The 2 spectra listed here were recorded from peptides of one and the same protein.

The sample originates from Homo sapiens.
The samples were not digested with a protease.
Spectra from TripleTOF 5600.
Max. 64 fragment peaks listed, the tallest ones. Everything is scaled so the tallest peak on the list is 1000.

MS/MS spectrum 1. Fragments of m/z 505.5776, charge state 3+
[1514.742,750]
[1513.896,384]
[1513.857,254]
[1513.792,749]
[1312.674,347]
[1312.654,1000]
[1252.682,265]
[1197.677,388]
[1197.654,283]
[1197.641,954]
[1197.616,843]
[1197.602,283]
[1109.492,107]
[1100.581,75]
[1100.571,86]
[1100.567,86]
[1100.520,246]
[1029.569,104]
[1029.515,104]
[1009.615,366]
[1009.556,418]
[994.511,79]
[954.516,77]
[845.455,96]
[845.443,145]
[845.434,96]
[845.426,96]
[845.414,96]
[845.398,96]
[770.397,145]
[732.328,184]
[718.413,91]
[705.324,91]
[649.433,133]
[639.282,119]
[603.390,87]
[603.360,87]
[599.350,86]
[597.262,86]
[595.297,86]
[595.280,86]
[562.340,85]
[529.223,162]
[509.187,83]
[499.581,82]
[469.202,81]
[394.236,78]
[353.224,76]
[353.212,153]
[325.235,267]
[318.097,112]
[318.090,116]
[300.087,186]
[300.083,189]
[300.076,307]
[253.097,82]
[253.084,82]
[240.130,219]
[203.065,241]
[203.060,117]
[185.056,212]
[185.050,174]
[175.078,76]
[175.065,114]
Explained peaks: 595.28 y5, 732.33 y6, 845.41 y7, 1029.52 y9, 1100.57 y10, 1197.62 y11, 1312.65 y12, 203.07 b2, 318.09 b3, 185.06 b2-18, 300.08 b3-18, 175.07 a2, 499.58 prec-18(3+), 240.13 PAA internal, 353.21 PAAI internal, 603.36 PAAIIH internal
Peptide candidates: {"DSDPAAIIHDFEKG": "confident, 99%"}

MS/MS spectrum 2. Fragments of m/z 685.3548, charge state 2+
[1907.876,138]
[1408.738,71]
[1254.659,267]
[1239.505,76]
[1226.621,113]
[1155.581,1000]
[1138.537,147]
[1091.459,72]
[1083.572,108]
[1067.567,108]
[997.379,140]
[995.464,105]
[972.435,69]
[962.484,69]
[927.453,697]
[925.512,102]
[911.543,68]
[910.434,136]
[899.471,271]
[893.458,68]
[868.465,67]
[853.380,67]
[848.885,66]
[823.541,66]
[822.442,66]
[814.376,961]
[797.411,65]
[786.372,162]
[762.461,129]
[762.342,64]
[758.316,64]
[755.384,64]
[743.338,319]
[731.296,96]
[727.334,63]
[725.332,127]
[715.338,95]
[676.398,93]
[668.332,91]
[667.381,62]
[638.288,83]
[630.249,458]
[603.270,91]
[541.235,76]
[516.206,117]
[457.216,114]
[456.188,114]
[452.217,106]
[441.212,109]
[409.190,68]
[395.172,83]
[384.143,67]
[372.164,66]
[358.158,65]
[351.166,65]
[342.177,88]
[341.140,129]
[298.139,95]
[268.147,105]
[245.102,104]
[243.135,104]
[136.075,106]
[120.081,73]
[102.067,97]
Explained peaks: 516.21 b4, 630.25 b5, 743.34 b6, 372.16 b6(2+), 814.38 b7, 927.45 b8, 1155.58 b10, 1254.66 b11, 268.15 b2-18, 384.14 b3-17, 725.33 b6-18, 910.43 b8-17, 1138.54 b10-17, 715.34 a6, 786.37 a7, 899.47 a8
Peptide candidates: {"REDDNIAIIDVP": "confident, 99%"}

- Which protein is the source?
  Integral membrane protein 2A (ITM2A, O43736).

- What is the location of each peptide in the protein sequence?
  REDDNIAIIDVP (118-129), DSDPAAIIHDFEKG (135-148).

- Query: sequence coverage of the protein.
  Coverage by residue: 26 of 263 (10%).